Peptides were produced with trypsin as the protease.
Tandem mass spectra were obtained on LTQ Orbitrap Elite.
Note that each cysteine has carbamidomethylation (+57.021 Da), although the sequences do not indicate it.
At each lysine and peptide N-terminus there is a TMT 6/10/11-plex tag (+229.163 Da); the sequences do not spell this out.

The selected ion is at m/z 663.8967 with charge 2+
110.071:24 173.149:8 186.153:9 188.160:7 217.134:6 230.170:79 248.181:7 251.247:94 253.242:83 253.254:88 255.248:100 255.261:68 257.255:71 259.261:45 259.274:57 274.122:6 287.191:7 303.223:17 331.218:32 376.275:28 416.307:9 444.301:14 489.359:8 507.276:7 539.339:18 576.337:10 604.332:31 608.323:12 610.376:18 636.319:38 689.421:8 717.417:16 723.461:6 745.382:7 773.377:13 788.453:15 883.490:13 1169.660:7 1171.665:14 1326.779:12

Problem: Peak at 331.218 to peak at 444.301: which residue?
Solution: The step is 113.083; leucine or isoleucine (L/I) has residue mass 113.084 and matches it.

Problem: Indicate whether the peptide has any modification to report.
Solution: The answer is no.

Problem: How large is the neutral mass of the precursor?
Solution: 1325.779 Da, found by subtracting 1.00728 from the m/z and multiplying the difference by 2.

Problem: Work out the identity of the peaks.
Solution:
- 376.275: y(1)
- 539.339: y(2)
- 610.376: y(3)
- 723.461: y(4)
- 883.490: y(5)
- 331.218: b(1)
- 444.301: b(2)
- 604.332: b(3)
- 717.417: b(4)
- 788.453: b(5)
- 303.223: a(1)
- 416.307: a(2)
- 576.337: a(3)
- 689.421: a(4)
- 1326.779: prec
- 230.170: tag ion

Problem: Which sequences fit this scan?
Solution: TICLAYK
P(correct): 0.99

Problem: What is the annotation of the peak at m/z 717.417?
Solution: The peak at m/z 717.417 comes from b(4), that is, the first 4 residues (TICL), charge 1+.

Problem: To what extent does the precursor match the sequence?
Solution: theoretical_mz=663.8964; error=+0.4 ppm.

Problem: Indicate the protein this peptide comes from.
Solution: Calcium-transporting ATPase (MGAL_10B079547, A0A8B6CYD5), residues 362 to 368; number of other genes with the same peptide: 1.